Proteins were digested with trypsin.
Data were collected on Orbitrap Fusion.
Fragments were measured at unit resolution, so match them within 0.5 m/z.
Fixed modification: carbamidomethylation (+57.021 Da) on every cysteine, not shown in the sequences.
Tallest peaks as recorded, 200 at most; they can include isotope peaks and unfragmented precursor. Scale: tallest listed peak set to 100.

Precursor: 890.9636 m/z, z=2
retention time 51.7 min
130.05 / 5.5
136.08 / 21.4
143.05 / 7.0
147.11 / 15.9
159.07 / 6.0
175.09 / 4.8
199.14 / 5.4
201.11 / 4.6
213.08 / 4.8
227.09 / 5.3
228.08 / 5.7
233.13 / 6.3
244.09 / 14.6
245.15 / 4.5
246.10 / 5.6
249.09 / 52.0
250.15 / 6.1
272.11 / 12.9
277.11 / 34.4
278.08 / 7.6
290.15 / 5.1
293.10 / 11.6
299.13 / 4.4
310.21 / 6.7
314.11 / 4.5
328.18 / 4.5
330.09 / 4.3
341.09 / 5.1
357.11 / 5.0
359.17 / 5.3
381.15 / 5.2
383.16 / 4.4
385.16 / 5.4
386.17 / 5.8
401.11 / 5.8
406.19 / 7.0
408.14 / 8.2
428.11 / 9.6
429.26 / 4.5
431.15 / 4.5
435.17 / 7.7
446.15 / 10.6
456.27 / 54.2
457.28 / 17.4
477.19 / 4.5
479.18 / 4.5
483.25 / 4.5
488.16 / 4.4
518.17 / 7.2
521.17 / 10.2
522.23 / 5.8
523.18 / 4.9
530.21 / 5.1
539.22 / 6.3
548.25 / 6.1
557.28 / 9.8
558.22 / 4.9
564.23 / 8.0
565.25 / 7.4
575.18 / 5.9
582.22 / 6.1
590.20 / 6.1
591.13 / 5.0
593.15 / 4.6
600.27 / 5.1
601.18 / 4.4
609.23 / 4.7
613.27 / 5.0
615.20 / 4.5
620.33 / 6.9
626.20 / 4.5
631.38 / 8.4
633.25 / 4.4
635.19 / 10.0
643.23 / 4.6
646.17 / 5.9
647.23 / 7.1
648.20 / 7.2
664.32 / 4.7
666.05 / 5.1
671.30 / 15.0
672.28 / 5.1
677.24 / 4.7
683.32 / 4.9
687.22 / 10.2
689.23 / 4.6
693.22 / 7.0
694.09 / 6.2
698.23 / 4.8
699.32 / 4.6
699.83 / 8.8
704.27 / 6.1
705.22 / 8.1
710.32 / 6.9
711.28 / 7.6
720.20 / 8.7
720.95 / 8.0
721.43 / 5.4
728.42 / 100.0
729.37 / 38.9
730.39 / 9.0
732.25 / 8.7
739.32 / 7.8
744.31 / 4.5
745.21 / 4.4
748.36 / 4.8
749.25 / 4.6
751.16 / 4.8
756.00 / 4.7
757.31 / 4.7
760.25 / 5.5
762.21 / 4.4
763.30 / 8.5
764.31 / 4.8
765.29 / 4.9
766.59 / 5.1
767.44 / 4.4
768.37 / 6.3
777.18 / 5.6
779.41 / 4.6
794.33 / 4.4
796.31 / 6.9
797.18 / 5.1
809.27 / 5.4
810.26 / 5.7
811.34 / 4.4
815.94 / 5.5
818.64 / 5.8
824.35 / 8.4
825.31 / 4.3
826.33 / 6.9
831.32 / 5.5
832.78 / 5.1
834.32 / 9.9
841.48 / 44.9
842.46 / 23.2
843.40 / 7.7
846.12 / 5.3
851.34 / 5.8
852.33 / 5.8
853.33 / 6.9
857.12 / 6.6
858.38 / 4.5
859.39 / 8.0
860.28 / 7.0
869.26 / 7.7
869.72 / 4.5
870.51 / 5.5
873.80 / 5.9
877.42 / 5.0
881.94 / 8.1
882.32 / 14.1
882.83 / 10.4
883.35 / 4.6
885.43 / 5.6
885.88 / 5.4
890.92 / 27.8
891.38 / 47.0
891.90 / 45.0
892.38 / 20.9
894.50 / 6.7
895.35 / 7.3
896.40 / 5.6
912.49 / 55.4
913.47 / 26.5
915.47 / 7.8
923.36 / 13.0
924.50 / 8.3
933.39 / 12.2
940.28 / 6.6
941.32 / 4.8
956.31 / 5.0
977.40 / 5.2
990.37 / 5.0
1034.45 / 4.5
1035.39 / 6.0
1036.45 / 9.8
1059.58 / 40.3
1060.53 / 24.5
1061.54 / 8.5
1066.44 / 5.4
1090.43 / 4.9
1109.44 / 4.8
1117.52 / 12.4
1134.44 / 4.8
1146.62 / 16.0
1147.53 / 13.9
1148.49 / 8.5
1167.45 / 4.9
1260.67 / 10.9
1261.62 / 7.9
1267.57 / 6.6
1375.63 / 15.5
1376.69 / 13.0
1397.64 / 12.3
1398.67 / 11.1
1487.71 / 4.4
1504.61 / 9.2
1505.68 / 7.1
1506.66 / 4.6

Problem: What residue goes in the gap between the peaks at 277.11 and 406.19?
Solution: The residue mass of glutamate (E) is 129.04, which matches the gap of 129.08.

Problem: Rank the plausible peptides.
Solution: IYEDNSFAIGNTPLVK
Confidence: very strong

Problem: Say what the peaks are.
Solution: y1 = 147.11, y2 = 246.10, y3 = 359.17, y4 = 456.27, y5 = 557.28, y6 = 671.30, y7 = 728.42, y8 = 841.48, y9 = 912.49, y10 = 1059.58, y11 = 1146.62, y12 = 1260.67, y13 = 1375.63, y14 = 1504.61, y15^2 = 834.32, b2 = 277.11, b3 = 406.19, b4 = 521.17, b5 = 635.19, b7 = 869.26, b8 = 940.28, y1-NH3 = 130.05, y9-H2O = 894.50, y14-NH3 = 1487.71, b6-H2O = 704.27, b6-NH3 = 705.22, b7-H2O = 851.34, b8-NH3 = 923.36, b9-NH3 = 1036.45, a2 = 249.09, parent-H2O^2 = 881.94, Y immonium = 136.08, y4 M+1 = 457.28, y6 M+1 = 672.28, y7 M+1 = 729.37, y8 M+1 = 842.46, y9 M+1 = 913.47, b8-NH3 M+1 = 924.50, b8 M+1 = 941.32, y10 M+1 = 1060.53, y11 M+1 = 1147.53, y12 M+1 = 1261.62, y13 M+1 = 1376.69, y14 M+1 = 1505.68

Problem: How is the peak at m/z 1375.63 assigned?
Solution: Peak m/z 1375.63 -> y13: the last 13 residues (DNSFAIGNTPLVK), charge 1+.

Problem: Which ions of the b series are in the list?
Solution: b2, b3, b4, b5, b7 and b8.

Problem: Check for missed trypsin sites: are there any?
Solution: No missed cleavages.